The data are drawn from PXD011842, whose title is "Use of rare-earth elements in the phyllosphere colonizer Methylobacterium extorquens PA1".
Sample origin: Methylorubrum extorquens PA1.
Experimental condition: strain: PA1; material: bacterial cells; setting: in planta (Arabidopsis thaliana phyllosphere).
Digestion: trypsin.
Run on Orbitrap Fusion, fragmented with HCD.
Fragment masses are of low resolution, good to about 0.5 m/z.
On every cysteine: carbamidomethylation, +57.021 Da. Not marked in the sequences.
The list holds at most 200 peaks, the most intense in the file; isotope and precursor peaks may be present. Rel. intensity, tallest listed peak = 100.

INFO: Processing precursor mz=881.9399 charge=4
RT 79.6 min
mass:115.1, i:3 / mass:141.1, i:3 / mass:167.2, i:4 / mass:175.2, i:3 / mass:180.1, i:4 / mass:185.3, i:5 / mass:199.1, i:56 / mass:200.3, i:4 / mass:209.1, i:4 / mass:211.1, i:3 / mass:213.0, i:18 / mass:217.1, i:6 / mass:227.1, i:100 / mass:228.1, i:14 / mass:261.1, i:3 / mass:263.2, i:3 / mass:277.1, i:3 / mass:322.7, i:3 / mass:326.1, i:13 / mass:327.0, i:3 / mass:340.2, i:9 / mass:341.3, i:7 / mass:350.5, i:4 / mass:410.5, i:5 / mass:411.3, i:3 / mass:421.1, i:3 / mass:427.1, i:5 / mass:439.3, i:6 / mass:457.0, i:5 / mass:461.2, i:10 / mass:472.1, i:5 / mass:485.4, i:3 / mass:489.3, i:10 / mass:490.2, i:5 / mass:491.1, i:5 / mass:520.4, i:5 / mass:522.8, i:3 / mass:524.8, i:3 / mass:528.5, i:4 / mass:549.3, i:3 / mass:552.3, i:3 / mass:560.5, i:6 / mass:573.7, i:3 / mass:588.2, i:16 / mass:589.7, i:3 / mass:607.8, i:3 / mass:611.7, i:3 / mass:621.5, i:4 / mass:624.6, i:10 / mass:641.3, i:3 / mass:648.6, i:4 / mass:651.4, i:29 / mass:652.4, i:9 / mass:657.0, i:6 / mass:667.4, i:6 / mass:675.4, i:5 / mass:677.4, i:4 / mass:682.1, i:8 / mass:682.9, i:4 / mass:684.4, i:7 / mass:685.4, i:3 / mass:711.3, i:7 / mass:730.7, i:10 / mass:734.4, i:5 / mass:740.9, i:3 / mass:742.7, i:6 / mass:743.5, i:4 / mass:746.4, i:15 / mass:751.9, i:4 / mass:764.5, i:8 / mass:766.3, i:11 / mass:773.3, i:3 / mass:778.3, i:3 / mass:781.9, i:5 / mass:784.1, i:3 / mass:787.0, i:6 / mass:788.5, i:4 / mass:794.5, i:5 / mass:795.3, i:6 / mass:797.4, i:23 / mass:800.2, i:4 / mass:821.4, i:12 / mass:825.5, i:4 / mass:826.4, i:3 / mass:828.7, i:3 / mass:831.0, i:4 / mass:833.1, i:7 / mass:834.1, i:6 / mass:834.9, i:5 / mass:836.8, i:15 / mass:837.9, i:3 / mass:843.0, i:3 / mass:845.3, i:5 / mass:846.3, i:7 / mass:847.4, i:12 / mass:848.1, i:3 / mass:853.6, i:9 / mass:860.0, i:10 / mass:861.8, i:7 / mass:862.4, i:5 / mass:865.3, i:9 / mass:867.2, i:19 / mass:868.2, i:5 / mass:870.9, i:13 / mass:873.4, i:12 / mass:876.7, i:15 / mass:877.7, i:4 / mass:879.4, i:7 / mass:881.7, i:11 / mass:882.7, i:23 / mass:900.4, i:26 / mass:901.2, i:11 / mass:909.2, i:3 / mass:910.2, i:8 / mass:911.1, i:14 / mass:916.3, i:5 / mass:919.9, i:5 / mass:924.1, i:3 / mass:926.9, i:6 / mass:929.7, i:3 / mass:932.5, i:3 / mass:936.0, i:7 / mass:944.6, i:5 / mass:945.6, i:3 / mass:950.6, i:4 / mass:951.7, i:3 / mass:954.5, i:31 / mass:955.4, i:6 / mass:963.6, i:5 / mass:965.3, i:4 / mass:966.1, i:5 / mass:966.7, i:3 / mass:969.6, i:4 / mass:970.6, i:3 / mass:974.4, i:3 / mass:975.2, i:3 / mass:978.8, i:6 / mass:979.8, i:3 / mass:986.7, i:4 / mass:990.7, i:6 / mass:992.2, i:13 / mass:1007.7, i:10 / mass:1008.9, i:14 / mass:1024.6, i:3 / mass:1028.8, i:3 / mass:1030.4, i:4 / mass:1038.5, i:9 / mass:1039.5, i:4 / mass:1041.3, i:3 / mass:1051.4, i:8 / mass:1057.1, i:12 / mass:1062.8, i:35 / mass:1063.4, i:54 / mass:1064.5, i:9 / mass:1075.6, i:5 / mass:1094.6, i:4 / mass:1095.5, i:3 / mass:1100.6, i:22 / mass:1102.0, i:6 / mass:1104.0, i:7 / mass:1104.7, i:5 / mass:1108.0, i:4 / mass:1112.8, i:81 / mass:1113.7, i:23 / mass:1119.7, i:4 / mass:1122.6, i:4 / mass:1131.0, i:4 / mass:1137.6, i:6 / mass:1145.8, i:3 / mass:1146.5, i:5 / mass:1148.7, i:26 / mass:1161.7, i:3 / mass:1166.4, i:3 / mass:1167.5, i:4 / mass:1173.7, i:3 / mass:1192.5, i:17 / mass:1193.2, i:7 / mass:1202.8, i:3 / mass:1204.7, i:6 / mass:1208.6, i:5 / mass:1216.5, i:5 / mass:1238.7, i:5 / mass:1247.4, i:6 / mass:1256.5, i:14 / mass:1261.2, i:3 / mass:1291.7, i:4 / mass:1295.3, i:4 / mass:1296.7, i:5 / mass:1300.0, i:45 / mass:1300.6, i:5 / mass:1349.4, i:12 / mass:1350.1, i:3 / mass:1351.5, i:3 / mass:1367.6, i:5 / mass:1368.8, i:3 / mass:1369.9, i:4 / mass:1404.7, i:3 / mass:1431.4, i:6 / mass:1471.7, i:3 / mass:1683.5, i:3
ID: LLLPDLYVSESAPNGHPFAHAGGSGSWIGANYAR
Match confidence: 98%
Calculated mass: 3523.7273 Da
Mass error: +0.9 ppm
Matched intensity: 31%
Source protein: Formylmethanofuran dehydrogenase subunit A (Mext_1826, A0ABF7PFH0)
Organism: Methylorubrum extorquens
Residues whose order the peaks leave open: P4-D5, E10-A12, P13-H16, P17-G22, G23-S24, G25-S26, G29-A33
Fragment annotation: 175.2 y1, 199.1 a2, 227.1 b2, 326.1 y6 2+, 340.2 b3, 552.3 b5, 651.4 y6, 652.4 y6 iso1, 746.4 y7-H2O, 764.5 y7, 901.2 y18-H2O 2+, 910.2 y18 2+, 950.6 y8, 954.5 y28 3+, 992.2 y29 3+, 1062.8 y31 3+, 1094.6 y10, 1095.5 y10 iso1, 1112.8 y22 2+, 1238.7 y12, 1256.5 y25 2+, 1300.0 y26 2+, 1349.4 y27 2+